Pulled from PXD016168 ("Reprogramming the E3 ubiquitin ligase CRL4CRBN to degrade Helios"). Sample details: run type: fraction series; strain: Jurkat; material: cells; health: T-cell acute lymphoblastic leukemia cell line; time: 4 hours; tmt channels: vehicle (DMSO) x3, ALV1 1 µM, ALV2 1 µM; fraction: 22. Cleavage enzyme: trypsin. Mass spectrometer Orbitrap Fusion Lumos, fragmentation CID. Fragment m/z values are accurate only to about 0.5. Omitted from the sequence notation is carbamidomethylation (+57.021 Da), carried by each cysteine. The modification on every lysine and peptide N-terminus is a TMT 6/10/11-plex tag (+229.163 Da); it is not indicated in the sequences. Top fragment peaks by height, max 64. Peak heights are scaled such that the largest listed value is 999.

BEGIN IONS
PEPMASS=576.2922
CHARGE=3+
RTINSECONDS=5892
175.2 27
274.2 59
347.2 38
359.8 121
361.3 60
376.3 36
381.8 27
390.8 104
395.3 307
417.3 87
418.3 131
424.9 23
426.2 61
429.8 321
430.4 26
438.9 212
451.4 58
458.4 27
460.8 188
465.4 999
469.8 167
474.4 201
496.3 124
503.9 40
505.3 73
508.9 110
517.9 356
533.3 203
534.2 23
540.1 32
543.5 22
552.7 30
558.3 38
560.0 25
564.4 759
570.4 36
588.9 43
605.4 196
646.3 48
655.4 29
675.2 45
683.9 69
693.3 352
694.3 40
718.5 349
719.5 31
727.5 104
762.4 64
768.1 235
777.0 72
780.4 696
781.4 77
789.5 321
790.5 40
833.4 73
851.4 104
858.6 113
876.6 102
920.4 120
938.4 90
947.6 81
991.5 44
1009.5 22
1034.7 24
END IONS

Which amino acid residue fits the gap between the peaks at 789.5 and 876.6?
The step is 87.1; serine (S) has residue mass 87.0 and matches it.

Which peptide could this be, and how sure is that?
* DIFLASASCDGSVR (high, 99%)

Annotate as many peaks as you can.
  175.2 y1
  274.2 y2
  361.3 y3
  418.3 y4
  533.3 y5
  693.3 y6
  347.2 y6^2+
  780.4 y7
  390.8 y7^2+
  851.4 y8
  426.2 y8^2+
  938.4 y9
  469.8 y9^2+
  1009.5 y10
  505.3 y10^2+
  458.4 b2
  605.4 b3
  718.5 b4
  359.8 b4^2+
  789.5 b5
  395.3 b5^2+
  876.6 b6
  438.9 b6^2+
  947.6 b7
  474.4 b7^2+
  1034.7 b8
  517.9 b8^2+
  655.4 b10^2+
  727.5 b12^2+
  777.0 b13^2+
  762.4 y7-H2O
  833.4 y8-H2O
  417.3 y8-H2O^2+
  920.4 y9-H2O
  460.8 y9-H2O^2+
  991.5 y10-H2O
  496.3 y10-H2O^2+
  858.6 b6-H2O
  465.4 b7-H2O^2+
  508.9 b8-H2O^2+
  588.9 b9-H2O^2+
  646.3 b10-H2O^2+
  768.1 b13-H2O^2+
  430.4 a2
  534.2 y5 isotope
  694.3 y6 isotope
  719.5 b4 isotope
  781.4 y7 isotope
  790.5 b5 isotope

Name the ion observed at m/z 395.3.
m/z 395.3: b5^2+, the first 5 residues (DIFLA), charge 2+.

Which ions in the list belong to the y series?
y1, y2, y3, y4, y5, y6, y7, y8, y9 and y10.

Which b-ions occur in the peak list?
b2, b3, b4, b5, b6, b7, b8, b10, b12 and b13.

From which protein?
WD repeat and HMG-box DNA-binding protein 1 (WDHD1, O75717), residues 148 to 161.